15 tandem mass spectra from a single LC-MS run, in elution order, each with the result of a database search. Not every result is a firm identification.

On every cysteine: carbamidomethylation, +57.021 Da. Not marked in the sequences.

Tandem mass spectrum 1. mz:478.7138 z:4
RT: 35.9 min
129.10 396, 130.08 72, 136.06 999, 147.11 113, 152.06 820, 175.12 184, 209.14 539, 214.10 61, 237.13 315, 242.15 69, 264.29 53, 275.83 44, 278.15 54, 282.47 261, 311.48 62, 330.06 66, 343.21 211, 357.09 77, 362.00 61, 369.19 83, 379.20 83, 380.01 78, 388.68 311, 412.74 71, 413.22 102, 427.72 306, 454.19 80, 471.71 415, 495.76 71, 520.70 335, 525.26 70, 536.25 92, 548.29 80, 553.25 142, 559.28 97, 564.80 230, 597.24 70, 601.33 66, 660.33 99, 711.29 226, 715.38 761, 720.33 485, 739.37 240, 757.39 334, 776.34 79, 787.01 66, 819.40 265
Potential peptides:
1. RPDHSGGS(ph)PSPPTSEPAR, 60%
2. RPDHS(ph)GGSPSPPTSEPAR, 25%
3. another sequence or form, 15%
Measured neutral mass: 1910.826 Da
What each peak is (best match): 175.12 y1, 343.21 y3, 559.28 y5, 660.33 y6, 757.39 y7, 379.20 y7(2+), 427.72 y8(2+), 369.19 b3, 739.37 y7-H2O, 237.13 b2-NH3, 776.34 b8-H3PO4, 388.68 b8-H3PO4(2+), 520.70 b10-H2O(2+)

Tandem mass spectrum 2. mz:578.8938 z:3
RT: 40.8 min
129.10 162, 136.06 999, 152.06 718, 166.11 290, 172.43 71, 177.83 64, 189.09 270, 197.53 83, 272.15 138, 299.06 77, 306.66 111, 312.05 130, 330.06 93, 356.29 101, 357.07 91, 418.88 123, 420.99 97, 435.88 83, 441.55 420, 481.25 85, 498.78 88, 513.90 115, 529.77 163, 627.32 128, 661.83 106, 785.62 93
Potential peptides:
1. SES(ph)PCLRDS(ph)PDRR, 50%
2. S(ph)ESPCLRDS(ph)PDRR, 40%
Measured neutral mass: 1733.660 Da
What each peak is (best match): 166.11 y2(2+), 272.15 y4(2+), 306.66 y5-H3PO4(2+), 498.78 y8-H3PO4(2+), 627.32 y10-H3PO4(2+), 189.09 a2

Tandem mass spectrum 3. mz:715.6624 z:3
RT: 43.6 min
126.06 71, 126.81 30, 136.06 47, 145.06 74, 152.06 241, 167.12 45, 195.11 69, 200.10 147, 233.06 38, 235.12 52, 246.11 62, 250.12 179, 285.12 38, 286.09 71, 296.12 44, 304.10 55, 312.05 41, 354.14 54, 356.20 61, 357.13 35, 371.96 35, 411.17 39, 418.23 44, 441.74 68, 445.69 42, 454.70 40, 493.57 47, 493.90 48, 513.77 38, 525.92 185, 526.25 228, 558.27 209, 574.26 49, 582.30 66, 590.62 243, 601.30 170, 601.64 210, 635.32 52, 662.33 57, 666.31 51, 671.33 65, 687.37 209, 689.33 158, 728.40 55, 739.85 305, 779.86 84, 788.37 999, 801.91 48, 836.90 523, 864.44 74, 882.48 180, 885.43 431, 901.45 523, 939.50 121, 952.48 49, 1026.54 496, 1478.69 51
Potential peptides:
1. SGTGSGGST(ph)PHISGPGPGRPSSK, 40%
2. SGTGS(ph)GGSTPHISGPGPGRPSSK, 35%
3. SGTGSGGS(ph)TPHISGPGPGRPSSK, 15%
Measured neutral mass: 2143.965 Da
What each peak is (best match): 418.23 y4, 728.40 y7, 882.48 y9, 441.74 y9(2+), 939.50 y10, 1026.54 y11, 513.77 y11(2+), 687.37 y14(2+), 145.06 b2, 246.11 b3, 901.45 y20-H3PO4(2+), 285.12 b4-H2O, 454.70 b11-H3PO4(2+), 582.30 internal PGRPSS

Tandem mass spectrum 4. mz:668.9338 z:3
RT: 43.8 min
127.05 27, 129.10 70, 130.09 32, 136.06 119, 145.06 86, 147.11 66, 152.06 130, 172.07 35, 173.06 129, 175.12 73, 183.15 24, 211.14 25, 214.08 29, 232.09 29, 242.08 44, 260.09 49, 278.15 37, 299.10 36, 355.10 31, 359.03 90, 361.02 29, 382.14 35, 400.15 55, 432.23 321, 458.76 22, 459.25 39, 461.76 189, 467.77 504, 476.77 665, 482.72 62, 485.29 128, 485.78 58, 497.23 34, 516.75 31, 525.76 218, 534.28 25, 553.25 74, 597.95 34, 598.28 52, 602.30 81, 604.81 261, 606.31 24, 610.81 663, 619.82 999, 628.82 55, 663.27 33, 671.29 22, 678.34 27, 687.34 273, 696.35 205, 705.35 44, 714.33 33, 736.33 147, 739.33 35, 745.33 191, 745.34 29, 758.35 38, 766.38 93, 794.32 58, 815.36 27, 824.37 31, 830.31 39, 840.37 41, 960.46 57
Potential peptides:
1. DGSGTPSRHS(ph)LSGSS(ph)PGMK, 50%
2. DGSGTPSRHS(ph)LS(ph)GSSPGMK, 15%
3. DGSGTPSRHS(ph)LSGS(ph)SPGMK, 15%
4. DGSGTPS(ph)RHSLSGSS(ph)PGMK, 5%
Measured neutral mass: 2003.780 Da
What each peak is (best match): 147.11 y1, 278.15 y2, 432.23 y4, 830.31 y8, 794.32 y14(2+), 173.06 b2, 260.09 b3, 758.35 b8, 129.10 y1-H2O, 130.09 y1-NH3, 745.33 y14-H3PO4(2+), 824.37 y16-H3PO4(2+), 242.08 b3-H2O, 299.10 b4-H2O, 400.15 b5-H2O, 482.72 b10-H3PO4(2+), 145.06 a2, 232.09 a3

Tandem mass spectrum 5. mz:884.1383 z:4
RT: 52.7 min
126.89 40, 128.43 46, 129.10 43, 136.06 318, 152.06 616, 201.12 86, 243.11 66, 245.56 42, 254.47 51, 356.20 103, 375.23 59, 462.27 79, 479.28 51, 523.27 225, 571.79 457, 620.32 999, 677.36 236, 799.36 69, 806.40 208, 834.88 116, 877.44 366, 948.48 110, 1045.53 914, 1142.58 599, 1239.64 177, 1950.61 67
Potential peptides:
1. EVAENQQNQSS(ph)DPEEEKGSQPPPAAESQSSLR, 35%
2. EVAENQQNQS(ph)SDPEEEKGSQPPPAAESQSSLR, 30%
3. EVAENQQNQSSDPEEEKGS(ph)QPPPAAESQSSLR, 20%
Measured neutral mass: 3532.524 Da
What each peak is (best match): 375.23 y3, 462.27 y4, 677.36 y6, 806.40 y7, 877.44 y8, 948.48 y9, 1045.53 y10, 523.27 y10(2+), 1142.58 y11, 571.79 y11(2+), 1239.64 y12, 620.32 y12(2+), 799.36 b7, 201.12 a2, 243.11 internal NQ

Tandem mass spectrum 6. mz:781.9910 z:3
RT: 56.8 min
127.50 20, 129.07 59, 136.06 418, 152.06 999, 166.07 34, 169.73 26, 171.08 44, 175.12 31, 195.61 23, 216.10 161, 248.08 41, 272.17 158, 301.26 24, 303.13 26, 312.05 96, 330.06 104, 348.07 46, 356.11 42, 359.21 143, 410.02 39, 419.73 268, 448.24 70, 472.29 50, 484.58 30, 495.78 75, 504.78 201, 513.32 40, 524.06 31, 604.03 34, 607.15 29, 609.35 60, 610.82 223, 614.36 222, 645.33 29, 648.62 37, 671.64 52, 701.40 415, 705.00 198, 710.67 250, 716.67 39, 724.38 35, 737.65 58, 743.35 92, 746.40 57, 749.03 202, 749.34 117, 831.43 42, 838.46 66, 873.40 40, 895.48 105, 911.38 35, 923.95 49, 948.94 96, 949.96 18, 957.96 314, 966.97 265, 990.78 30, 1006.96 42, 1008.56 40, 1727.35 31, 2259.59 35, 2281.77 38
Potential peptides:
1. TNSS(ph)DSERS(ph)PDLGHSTQIPR, 85%
2. TNS(ph)SDSERS(ph)PDLGHSTQIPR, 10%
Calculated monoisotopic mass: 2342.9530 Da
Measured neutral mass: 2342.951 Da
Order not fixed by the main ion series: T1-N2, S4-S9, P10-D11, Q17-I18
What each peak is (best match): 175.12 y1, 272.17 y2, 513.32 y4, 614.36 y5, 701.40 y6, 838.46 y7, 419.73 y7(2+), 895.48 y8, 448.24 y8(2+), 1008.56 y9, 504.78 y9(2+), 610.82 y11(2+), 216.10 b2, 303.13 b3, 495.78 y9-H2O(2+), 645.33 y12-H3PO4(2+), 831.43 y15-H3PO4(2+), 749.34 p-H3PO4(3+)

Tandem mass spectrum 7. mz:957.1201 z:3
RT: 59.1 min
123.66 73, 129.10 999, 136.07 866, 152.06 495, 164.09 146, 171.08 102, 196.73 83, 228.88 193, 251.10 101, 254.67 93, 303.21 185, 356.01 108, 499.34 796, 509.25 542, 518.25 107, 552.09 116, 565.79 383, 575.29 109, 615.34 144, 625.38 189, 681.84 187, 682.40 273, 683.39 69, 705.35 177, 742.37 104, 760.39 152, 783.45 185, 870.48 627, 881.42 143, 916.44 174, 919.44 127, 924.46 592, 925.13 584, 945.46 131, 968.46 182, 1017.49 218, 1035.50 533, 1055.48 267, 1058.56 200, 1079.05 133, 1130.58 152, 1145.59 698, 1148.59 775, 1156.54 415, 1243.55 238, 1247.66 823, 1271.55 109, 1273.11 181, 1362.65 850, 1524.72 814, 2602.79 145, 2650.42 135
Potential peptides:
1. KVTGTEGSSSTLVDYTSTSSTGGS(ph)PVRK, 99%
Calculated monoisotopic mass: 2868.3390 Da
Measured neutral mass: 2868.338 Da
Order not fixed by the main ion series: K1-S8, S9-T11, Y15-T16, T21-S24, P25-V26, R27-K28
What each peak is: 303.21 y2, 499.34 y4, 881.42 y8, 968.46 y9, 1055.48 y10, 1156.54 y11, 1243.55 y12, 760.39 b8, 1035.50 b11, 518.25 b11(2+), 1148.59 b12, 1247.66 b13, 681.84 b14(2+), 129.10 y1-H2O, 625.38 y6-H3PO4, 705.35 y6-H2O, 682.40 y7-H3PO4, 783.45 y8-H3PO4, 870.48 y9-H3PO4, 1058.56 y11-H3PO4, 1145.59 y12-H3PO4, 1524.72 y15-H3PO4, 742.37 b8-H2O, 916.44 b10-H2O, 1017.49 b11-H2O, 509.25 b11-H2O(2+), 1130.58 b12-H2O, 565.79 b12-H2O(2+), 924.46 p-H3PO4(3+), 136.07 imm(Y)

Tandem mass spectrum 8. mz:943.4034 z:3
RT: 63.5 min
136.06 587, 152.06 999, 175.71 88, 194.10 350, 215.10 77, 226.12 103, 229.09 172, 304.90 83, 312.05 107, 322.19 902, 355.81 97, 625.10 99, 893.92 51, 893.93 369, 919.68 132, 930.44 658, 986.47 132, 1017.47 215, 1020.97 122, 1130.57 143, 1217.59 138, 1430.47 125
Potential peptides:
1. VDSSTNSSPS(ph)PQQSESLSPAHTSDFR, 35%
2. VDSSTNSS(ph)PSPQQSESLSPAHTSDFR, 25%
3. VDSSTNS(ph)SPSPQQSESLSPAHTSDFR, 10%
4. VDSS(ph)TNSSPSPQQSESLSPAHTSDFR, 5%
5. another sequence or form, 25%
Measured neutral mass: 2827.188 Da
What each peak is (best match): 322.19 y2, 930.44 y8, 1017.47 y9, 1130.57 y10, 1217.59 y11, 893.92 y16(2+), 215.10 b2

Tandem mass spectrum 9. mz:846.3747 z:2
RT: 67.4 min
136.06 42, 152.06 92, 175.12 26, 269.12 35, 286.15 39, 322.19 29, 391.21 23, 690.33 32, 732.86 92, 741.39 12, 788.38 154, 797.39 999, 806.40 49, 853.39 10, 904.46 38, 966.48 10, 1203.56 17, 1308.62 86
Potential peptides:
1. ERPSSAIYPSDS(ph)FR, 95%
Calculated monoisotopic mass: 1690.7352 Da
Measured neutral mass: 1690.735 Da
Order not fixed by the main ion series: E1-R2, P3-I7, P9-D11
What each peak is: 175.12 y1, 322.19 y2, 286.15 b2, 741.39 b7, 904.46 b8, 1203.56 b11, 391.21 y3-H3PO4, 690.33 y6-H3PO4, 853.39 y7-H3PO4, 1308.62 y12-H3PO4, 732.86 y13-H3PO4(2+), 269.12 b2-NH3, 797.39 p-H3PO4(2+)

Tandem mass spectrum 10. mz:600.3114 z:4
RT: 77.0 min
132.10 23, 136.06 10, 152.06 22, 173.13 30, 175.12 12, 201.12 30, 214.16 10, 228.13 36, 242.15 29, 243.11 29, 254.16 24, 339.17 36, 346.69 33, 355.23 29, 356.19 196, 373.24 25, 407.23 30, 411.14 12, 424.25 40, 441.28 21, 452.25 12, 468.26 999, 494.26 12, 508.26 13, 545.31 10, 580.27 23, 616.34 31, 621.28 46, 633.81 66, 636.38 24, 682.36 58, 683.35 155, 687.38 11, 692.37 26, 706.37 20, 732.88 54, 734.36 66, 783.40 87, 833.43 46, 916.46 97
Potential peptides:
1. SRS(ph)PLLVTVVESDPRPQGQPR, 80%
2. S(ph)RSPLLVTVVESDPRPQGQPR, 15%
Measured neutral mass: 2397.216 Da
What each peak is (best match): 175.12 y1, 682.36 y6, 468.26 y8(2+), 633.81 y11(2+), 683.35 y12(2+), 732.88 y13(2+), 783.40 y14(2+), 411.14 b3, 621.28 b5, 734.36 b6, 833.43 b7, 254.16 y2-H2O, 636.38 b6-H3PO4, 916.46 b8-H2O, 508.26 b9-H2O(2+), 706.37 a6, 201.12 internal VT

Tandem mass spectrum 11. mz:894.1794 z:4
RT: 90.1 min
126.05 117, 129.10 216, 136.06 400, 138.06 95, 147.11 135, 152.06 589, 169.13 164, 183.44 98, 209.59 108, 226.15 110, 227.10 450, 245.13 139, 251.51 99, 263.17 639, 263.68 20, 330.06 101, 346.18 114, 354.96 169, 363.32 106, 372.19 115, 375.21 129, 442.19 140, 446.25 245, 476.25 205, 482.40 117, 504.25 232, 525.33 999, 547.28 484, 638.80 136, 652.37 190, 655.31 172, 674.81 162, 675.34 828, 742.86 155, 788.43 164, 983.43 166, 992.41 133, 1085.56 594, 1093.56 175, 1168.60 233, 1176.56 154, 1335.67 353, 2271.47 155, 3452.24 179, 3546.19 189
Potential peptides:
1. TPKPVEPAASDLEPFTPTDQSVT(ph)PEAIAQGGQSK, 65%
2. TPKPVEPAASDLEPFT(ph)PTDQSVTPEAIAQGGQSK, 15%
3. TPKPVEPAASDLEPFTPTDQS(ph)VTPEAIAQGGQSK, 5%
4. another sequence or form, 15%
Measured neutral mass: 3572.688 Da
What each peak is (best match): 147.11 y1, 476.25 y5, 675.34 y7, 788.43 y8, 1085.56 y11, 652.37 b6, 375.21 b7(2+), 446.25 b9(2+), 1093.56 b11, 547.28 b11(2+), 1335.67 b13, 129.10 y1-H2O, 1168.60 y12-H3PO4, 674.81 y13-NH3(2+), 346.18 internal PFT, 442.19 internal PTDQ

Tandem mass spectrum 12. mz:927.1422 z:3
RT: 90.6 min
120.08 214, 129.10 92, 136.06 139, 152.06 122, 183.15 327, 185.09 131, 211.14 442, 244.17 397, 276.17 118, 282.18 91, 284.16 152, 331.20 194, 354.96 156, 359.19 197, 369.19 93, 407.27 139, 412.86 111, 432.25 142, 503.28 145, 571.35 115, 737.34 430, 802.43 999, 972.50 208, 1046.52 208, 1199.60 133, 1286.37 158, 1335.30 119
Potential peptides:
1. ISTVAVQSVNAGAPLITSTS(ph)PTTATSPK, 75%
2. ISTVAVQSVNAGAPLITST(ph)SPTTATSPK, 10%
3. another sequence or form, 15%
Measured neutral mass: 2778.405 Da
What each peak is (best match): 244.17 y2, 331.20 y3, 432.25 y4, 503.28 y5, 802.43 y8, 571.35 b6, 129.10 y1-H2O, 972.50 y10-H3PO4, 284.16 b3-H2O, 183.15 internal PL-CO, 185.09 internal SP, 211.14 internal PL, 282.18 internal APL, 359.19 internal STVA

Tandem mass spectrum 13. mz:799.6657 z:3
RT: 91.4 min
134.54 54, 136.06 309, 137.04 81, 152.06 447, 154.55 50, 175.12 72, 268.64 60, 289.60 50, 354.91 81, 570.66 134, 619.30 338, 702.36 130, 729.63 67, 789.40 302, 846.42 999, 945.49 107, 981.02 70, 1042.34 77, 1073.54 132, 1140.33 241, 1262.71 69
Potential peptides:
1. MES(ph)HSEDEDLAGAVGGLGWNSR, 45%
2. MESHS(ph)EDEDLAGAVGGLGWNSR, 45%
Measured neutral mass: 2395.975 Da
What each peak is (best match): 175.12 y1, 619.30 y5, 789.40 y7, 846.42 y8, 945.49 y9, 1073.54 y11, 1140.33 b9, 570.66 b9(2+), 1042.34 b9-H3PO4

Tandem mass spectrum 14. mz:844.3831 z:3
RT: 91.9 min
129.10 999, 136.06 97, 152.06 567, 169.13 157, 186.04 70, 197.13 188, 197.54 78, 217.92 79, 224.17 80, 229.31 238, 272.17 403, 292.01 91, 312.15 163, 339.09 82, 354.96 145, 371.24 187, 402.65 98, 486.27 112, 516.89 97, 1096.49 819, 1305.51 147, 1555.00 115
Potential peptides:
1. KLPVDSVFNKFEDEDS(ph)DDVPR, 80%
2. KLPVDS(ph)VFNKFEDEDSDDVPR, 5%
Measured neutral mass: 2530.127 Da
What each peak is (best match): 272.17 y2, 371.24 y3, 486.27 y4, 1305.51 y11-H3PO4, 1096.49 y19-H3PO4(2+), 224.17 b2-H2O, 312.15 internal PVD

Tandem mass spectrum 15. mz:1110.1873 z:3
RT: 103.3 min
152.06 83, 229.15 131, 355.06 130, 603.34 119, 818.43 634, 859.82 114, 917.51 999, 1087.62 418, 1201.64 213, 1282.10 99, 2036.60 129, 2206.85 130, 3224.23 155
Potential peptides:
1. S(ph)ESLQQNLLHGYAFSQDENGIVSQSEVIR, 20%
2. SES(ph)LQQNLLHGYAFSQDENGIVSQSEVIR, 15%
3. SESLQQNLLHGYAFS(ph)QDENGIVSQSEVIR, 15%
4. another sequence or form, 50%
Measured neutral mass: 3327.540 Da
What each peak is (best match): 603.34 y5, 818.43 y7, 917.51 y8, 1087.62 y10, 1201.64 y11

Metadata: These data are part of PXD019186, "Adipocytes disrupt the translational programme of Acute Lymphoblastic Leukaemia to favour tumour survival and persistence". The sample comes from Homo sapiens. The sample: strain: Nalm-6; material: leukaemia cells isolated from co-culture; health: acute lymphoblastic leukaemia; medium: RPMI 1640 with 10% FBS; extract: phosphopeptides (TiO2 enrichment). Digestion was done with trypsin. Instrument used: Q Exactive.